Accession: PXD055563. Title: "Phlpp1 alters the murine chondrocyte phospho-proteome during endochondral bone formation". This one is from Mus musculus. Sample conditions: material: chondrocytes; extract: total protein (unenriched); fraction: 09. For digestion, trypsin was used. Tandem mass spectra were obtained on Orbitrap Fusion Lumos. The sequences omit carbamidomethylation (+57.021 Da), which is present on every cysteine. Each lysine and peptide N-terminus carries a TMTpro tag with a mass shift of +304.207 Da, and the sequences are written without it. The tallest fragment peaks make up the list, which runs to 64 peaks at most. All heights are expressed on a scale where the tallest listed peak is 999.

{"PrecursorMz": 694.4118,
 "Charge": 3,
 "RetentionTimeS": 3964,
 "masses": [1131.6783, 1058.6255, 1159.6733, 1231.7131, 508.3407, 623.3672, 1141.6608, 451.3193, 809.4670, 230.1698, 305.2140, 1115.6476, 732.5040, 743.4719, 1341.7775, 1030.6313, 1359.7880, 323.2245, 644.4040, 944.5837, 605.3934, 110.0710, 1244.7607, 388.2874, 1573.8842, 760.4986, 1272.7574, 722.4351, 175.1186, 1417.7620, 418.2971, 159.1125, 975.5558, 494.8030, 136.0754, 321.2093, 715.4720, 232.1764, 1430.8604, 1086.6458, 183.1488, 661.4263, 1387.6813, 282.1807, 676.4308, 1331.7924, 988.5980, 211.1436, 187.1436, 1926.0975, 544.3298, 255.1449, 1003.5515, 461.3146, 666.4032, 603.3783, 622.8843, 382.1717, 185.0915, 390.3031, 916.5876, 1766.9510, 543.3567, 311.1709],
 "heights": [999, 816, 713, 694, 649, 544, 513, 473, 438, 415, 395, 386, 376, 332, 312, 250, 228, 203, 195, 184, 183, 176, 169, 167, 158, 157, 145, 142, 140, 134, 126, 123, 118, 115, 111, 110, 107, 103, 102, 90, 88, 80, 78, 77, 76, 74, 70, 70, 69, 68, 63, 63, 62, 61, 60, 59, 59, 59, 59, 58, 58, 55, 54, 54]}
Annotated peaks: 451.3193: y1, 508.3407: y2, 623.3672: y3, 722.4351: y4, 809.4670: y5, 461.3146: b1, 661.4263: b3, 760.4986: b4, 944.5837: b6, 1058.6255: b7, 1159.6733: b8, 1272.7574: b9, 1359.7880: b10, 1573.8842: b12, 543.3567: b2-NH3, 644.4040: b3-NH3, 743.4719: b4-NH3, 1141.6608: b8-H2O, 1341.7775: b10-H2O, 732.5040: a4, 916.5876: a6, 1030.6313: a7, 1131.6783: a8, 1244.7607: a9, 1331.7924: a10, 185.0915: internal PS, 305.2140: tag ion
Candidate: RVTVPSNTISVN(deam)GK
Confidence: 99%
Elemental formula: C78[13C]14H159N21[15N]4O28; Theoretical neutral mass: 2080.2137 Da; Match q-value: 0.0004; Protein: Cordon-bleu protein-like 1 (Cobll1, Q3UMF0); Position in protein: 1245-1258; Precursor neutral mass: 2080.214 Da; Order not shown by the fragments: V2-T3, P5-S6